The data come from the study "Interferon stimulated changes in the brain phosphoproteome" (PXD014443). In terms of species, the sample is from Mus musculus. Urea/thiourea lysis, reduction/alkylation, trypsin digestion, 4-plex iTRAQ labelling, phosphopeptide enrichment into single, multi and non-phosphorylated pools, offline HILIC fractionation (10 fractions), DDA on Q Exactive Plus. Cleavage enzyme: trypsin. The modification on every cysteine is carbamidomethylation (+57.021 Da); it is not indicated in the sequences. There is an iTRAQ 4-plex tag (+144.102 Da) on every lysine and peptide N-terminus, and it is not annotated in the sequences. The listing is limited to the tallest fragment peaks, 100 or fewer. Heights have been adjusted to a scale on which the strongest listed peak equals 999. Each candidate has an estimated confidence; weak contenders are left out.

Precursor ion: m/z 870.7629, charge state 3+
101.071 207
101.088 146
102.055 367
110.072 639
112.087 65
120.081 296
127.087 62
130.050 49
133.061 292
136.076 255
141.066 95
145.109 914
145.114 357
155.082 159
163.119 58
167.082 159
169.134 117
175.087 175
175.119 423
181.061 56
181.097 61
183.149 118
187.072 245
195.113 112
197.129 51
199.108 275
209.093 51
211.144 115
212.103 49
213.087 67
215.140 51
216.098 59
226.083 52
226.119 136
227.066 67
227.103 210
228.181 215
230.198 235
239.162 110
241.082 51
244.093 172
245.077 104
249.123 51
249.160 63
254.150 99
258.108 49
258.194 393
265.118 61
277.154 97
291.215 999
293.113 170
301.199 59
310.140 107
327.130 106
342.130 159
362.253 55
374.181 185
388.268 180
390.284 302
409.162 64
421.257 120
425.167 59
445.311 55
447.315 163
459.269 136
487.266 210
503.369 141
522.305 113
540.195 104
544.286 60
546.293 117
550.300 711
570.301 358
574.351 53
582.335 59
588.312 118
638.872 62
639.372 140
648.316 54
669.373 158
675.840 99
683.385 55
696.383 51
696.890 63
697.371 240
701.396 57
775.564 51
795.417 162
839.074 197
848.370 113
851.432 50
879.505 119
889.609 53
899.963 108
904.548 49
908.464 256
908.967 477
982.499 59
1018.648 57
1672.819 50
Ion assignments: y1 291.215, y2 390.284, y3 503.369, y4 775.564, y5 889.609, y5^2 445.311, y6 1018.648, y7^2 574.351, y8^2 638.872, y9^2 696.383, b1 258.194, b2 421.257, b3 550.300, b4 697.371, y11-H3PO4^2 795.417, y13-H3PO4^2 908.464, a1 230.198, a3 522.305, a4 669.373, imm. E 102.055, imm. F 120.081, imm. Y 136.076, tag ion 145.109, y9^2 13C 696.890, y13-H3PO4^2 13C 908.967
Assignment: IYEFPET[Phospho]DDEEENKLVK
P(correct): 0.99
Mods: phosphorylation on T7 | Molecular formula: C105[13C]9H177N23[15N]3O41P | Intensity explained: 41% | Backbone bonds with an ion: 13 of 16 | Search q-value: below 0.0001 | Precursor neutral mass: 2609.267 Da